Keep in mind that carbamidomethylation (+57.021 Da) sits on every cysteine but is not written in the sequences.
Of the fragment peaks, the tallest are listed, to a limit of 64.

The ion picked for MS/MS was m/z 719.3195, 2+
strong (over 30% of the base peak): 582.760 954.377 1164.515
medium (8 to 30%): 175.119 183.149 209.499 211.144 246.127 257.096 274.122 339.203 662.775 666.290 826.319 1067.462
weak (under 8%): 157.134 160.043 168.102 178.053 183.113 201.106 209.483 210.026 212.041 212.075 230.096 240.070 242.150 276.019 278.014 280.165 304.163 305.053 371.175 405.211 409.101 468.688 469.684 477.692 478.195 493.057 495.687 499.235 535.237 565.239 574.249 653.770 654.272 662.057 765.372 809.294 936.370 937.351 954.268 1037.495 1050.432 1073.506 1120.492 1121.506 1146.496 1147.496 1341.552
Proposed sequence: ICPLQCTCTER, almost certain
Modified residues: only the fixed ones
Elemental formula: C56H96N18O20S3
Theoretical neutral mass: 1436.6210 Da
Precursor error: +2.4 ppm
Intensity explained: 77%
Backbone bonds with an ion: 10 of 10
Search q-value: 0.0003
Protein match: Oligodendrocyte-myelin glycoprotein (Omg, Q63912)
Protein positions: 25-35
Neutral mass: 1436.624 Da
Termini: one end was not made by the enzyme
Marked peaks: 175.119 y1, 183.149 PL-CO internal, 211.144 PL internal, 242.150 LQ internal, 246.127 a2, 274.122 b2, 304.163 y2, 339.203 PLQ internal, 371.175 b3, 405.211 y3, 468.688 y7-H2O++, 477.692 y7++, 478.195 y7++ 13C, 499.235 CPLQ internal, 565.239 y4, 574.249 y9-NH3++, 582.760 y9++, 653.770 y10-H2O++, 662.775 y10++, 666.290 y5, 809.294 y6-NH3, 826.319 y6, 936.370 y7-H2O, 937.351 y7-NH3, 954.377 y7, 1050.432 y8-NH3, 1067.462 y8, 1146.496 y9-H2O, 1147.496 y9-NH3, 1164.515 y9

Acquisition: The sample under study is from Mus musculus. Experimental condition: material: cerebrospinal fluid. Protein digestion was performed with trypsin. Which instrument and fragmentation? Q Exactive HF and HCD.